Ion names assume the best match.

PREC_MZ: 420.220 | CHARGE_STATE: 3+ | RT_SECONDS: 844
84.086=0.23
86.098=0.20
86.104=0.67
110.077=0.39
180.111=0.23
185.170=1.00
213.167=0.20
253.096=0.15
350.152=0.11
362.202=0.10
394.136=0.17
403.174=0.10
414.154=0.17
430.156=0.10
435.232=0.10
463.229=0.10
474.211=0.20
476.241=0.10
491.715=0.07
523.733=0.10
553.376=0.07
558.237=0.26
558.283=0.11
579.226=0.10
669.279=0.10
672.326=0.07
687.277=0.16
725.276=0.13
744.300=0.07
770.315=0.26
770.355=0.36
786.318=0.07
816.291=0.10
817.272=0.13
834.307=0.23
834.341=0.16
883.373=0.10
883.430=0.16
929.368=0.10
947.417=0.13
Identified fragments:
523.733 y8++
558.237 y4
687.277 y5
770.315 y6-CH4SO
816.291 y6-H2O
817.272 y6-NH3
834.307 y6
First choice: VIVIM[Oxidation]EHC[Carbamidomethyl]NK (prob. 99%)
Modifications: oxidation on M5 and carbamidomethylation on C8; Intensity explained: 17%; Bond coverage: 4 of 9; Protein match: Succinyl-CoA:3-ketoacid coenzyme A transferase subunit B (scoB, P56007); Position in protein: 135-144; Taxon: Helicobacter pylori; Observed mass: 1257.638 Da; Order not fixed by the main ion series: V1-I2, V3-I4, H7-K10

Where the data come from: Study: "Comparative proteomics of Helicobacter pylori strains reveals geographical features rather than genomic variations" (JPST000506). Sample conditions: organism: Helicobacter pylori. Protease: trypsin.